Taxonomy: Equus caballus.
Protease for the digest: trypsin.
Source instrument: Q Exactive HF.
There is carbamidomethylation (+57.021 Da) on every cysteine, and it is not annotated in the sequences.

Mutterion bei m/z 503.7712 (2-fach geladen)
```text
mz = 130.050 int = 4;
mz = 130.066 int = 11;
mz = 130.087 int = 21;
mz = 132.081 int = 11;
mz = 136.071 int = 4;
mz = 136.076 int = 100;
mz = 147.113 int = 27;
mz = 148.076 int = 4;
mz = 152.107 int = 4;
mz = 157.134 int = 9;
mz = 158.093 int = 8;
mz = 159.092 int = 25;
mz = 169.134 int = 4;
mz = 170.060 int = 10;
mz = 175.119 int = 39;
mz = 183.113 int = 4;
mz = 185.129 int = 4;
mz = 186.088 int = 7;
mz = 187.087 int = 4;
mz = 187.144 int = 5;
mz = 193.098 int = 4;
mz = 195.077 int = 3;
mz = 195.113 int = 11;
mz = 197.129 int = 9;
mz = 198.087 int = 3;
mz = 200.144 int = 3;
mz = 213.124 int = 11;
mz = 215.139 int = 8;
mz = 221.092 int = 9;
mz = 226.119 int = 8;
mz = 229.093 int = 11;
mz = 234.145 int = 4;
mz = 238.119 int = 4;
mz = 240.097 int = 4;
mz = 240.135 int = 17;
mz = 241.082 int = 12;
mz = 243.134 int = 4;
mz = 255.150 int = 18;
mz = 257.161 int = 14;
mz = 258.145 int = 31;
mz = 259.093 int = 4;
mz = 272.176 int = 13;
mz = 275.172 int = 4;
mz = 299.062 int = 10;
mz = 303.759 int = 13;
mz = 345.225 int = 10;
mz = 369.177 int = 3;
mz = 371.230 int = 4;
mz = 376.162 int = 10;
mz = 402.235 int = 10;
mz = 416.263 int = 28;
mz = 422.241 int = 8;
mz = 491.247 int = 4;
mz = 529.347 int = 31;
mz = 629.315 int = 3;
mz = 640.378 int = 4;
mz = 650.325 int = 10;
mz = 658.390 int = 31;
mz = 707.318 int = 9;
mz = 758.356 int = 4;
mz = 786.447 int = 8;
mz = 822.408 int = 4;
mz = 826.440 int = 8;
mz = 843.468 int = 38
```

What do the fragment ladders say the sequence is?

From precursor m/z 503.7712 and charge 2+, the neutral mass comes to 1005.528 Da.

y ions, from the C-terminus, starting at water plus a proton (19.018):
y1 175.119: +156.101 = R
y3 345.225: +170.106 = a mass that would fit A + V, or G + L/I
y4 416.263: +71.038 = A
y5 529.347: +113.084 = L/I
y6 658.390: +129.043 = E
y7 786.447: +128.057 = Q
y8 843.468: +57.021 = G
Between the last y ion and the whole peptide (MH+): 163.07 = Y

So far the sequence reads YGQELA(170.106 Da)R, with masses in place of the unread parts. Any L could be I.

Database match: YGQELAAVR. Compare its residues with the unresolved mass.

170.106 Da is AV, whose residues add up to 170.106.
Total: 1005.524 Da calculated, 1005.528 Da from the precursor.

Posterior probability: 99%
Identified fragments:
- y1+, 175.12
- y3+, 345.23
- y4+, 416.26
- y5+, 529.35
- y6+, 658.39
- y7+, 786.45
- y8+, 843.47
- y8++, 422.24
- b2+, 221.09
- y1-NH3+, 158.09
- y2-NH3+, 257.16
- y6-H2O+, 640.38
- y8-NH3+, 826.44
- a2+, 193.10
- internal-LA-CO, 157.13
- internal-LA, 185.13
- internal-GQ, 186.09
- internal-EL-CO, 215.14
- internal-EL, 243.13
- imm(Y), 136.08
Probably co-isolated: KELEEEVNNFQK (3+), giving y1+ 147.11, b2+ 258.15, y2+ 275.17, b3+ 371.23, b5+ 629.32, y5+ 650.33, b6+ 758.36